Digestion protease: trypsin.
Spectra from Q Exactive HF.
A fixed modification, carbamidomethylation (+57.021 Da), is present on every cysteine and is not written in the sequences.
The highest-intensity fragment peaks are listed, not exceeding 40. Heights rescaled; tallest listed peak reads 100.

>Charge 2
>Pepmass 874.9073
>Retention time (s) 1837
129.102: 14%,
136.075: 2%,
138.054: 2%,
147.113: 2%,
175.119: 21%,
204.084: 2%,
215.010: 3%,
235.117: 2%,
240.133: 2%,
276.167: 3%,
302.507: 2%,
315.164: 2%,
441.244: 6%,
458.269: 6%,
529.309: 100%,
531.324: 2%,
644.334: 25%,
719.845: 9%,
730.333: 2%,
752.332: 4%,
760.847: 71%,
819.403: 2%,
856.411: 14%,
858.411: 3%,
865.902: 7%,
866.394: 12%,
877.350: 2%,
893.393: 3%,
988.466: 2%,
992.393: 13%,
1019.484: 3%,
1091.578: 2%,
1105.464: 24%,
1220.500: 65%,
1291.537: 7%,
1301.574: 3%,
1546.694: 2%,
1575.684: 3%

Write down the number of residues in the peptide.
Peptide length = 15 residues.

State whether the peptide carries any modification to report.
No modifications to list.

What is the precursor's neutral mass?
1747.800 Da; that is (m/z − 1.00728) times 2.

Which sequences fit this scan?
#1 IDCGQRYPDDAPSVR | confident

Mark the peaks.
imm Y at 136.075, y1 at 175.119, y4-17 at 441.244, y4 at 458.269, y5 at 529.309, y6 at 644.334, b6 at 730.333, y13-17^2 at 752.332, y13^2 at 760.847, y8 at 856.411, p-18^2 at 865.902, p-17^2 at 866.394, b7 at 893.393, y9 at 1019.484, b9 at 1105.464, b10 at 1220.500, b11 at 1291.537

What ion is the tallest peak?
The peak at m/z 529.309 comes from y5, that is, the last 5 residues (APSVR), charge 1+.